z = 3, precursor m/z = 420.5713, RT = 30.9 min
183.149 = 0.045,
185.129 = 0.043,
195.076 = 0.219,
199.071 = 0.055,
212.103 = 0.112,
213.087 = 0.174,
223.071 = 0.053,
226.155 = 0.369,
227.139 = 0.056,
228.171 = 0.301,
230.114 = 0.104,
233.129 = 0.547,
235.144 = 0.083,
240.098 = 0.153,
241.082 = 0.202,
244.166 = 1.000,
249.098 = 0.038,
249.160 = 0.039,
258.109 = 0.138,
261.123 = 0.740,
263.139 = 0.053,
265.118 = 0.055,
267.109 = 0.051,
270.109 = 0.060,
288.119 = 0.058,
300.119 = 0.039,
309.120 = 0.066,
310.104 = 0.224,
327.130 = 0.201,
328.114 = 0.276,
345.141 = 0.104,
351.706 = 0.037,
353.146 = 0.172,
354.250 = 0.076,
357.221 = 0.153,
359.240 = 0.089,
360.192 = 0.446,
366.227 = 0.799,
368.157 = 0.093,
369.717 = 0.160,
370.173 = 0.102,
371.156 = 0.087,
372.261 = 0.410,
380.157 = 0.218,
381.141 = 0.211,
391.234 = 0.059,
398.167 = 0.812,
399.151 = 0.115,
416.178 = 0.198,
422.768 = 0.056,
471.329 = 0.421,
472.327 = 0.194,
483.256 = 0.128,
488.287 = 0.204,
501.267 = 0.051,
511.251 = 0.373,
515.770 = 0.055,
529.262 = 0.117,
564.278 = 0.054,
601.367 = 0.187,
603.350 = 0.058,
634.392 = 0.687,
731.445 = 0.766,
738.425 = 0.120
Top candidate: QESALPYVKPK [0.99]
PTMs: none | Formula: C58H94N14O17 | Precursor error: -0.1 ppm | Intensity explained: 75% | Bond coverage: 8 of 10 | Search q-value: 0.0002 | Protein match: Photosystem P840 reaction center iron-sulfur protein (pscB, Q8KAY1) | Taxon: Chlorobaculum tepidum | Neutral mass: 1258.692 Da
Marked peaks: y2 244.166, b4-18 398.167, y6(2+) 366.227, y6 731.445, internal-PY 261.123, y5 634.392, internal-PY-28 233.129, internal-PYV 360.192, y4 471.329, y3 372.261, b5-18 511.251, y2-18 226.155, internal-VK 228.171, b3-17 328.114, internal-PYVK 488.287, b2-17 241.082, b3-18 327.130, b4 416.178, b2-18 240.098, b2 258.109, b5 529.262, b4-17 399.151, a2 230.114, b3 345.141, internal-YV-28 235.144, y3-18 354.250, internal-ESA-18 270.109, internal-YVK 391.234, internal-ESA 288.119, y7(2+) 422.768, y2-17 227.139, internal-YV 263.139, a5 501.267, internal-AL 185.129
Probable second peptide in the scan: TKYEHELALR, charge 3, m/z 420.56; its peaks: y3 359.240, y4 472.327, y5 601.367, y6 738.425

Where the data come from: Source organism: Chlorobaculum tepidum TLS. Conditions of this sample: material: extracellular sulfur globules; time: 20 hours post incubation. Proteins were digested with trypsin. Fragmented using HCD.